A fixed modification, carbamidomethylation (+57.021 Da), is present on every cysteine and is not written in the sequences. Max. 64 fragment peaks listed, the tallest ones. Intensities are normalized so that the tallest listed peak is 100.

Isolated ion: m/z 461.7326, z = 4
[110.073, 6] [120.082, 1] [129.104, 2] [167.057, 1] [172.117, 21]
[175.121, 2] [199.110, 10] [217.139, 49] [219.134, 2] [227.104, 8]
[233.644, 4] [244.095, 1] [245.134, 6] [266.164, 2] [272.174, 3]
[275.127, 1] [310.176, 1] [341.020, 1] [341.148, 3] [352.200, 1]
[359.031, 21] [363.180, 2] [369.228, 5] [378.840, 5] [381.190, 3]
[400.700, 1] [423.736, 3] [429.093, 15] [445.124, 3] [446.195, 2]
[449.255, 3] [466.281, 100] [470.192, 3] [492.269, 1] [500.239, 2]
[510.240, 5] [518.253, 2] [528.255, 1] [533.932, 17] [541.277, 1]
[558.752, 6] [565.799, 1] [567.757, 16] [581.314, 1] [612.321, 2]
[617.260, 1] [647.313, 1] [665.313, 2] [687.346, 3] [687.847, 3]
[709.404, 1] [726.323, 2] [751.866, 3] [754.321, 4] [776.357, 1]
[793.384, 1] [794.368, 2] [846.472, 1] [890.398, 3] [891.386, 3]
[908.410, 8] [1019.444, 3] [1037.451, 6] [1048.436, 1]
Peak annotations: 175.121 (y1 +R) | 272.174 (y2 +P) | 369.228 (y3 +P) | 466.281 (y4 +P) | 233.644 (y4^2) | 581.314 (y5 +D) | 709.404 (y6 +K) | 846.472 (y7 +H) | 423.736 (y7^2) | 492.269 (y8^2 +H) | 565.799 (y9^2 +F) | 687.346 (y11^2 +NE) | 751.866 (y12^2 +E) | 533.932 (y13^3 +P) | 400.700 (y13^4) | 245.134 (b2 +MI) | 352.200 (y3-NH3) | 449.255 (y4-NH3) | 217.139 (a2) | 199.110 (internal PE-CO) | 227.104 (internal PE) | 244.095 (internal EN) | 266.164 (internal HK) | 275.127 (internal HH) | 341.148 (internal PEN) | 381.190 (internal HKD) | 470.192 (internal PENE) | 518.253 (internal HHKD) | 617.260 (internal PENEF) | 754.321 (internal PENEFH) | 110.073 (imm. H) | 120.082 (imm. F) | 687.847 (y11^2 isotope)
Peptide call: MIPENEFHHKDPPPR [99%]
Mods: none | Theoretical neutral mass: 1842.8835 Da | Precursor mass error: +9.6 ppm | Share of listed intensity explained: 64% | Cleavages seen: 12 of 14 | Protein: THO complex subunit 2 (THOC2, Q8NI27) | Residues: 1180-1194 | Protein's organism: Homo sapiens

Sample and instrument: The sample was obtained from Homo sapiens. Fragmentation used: HCD.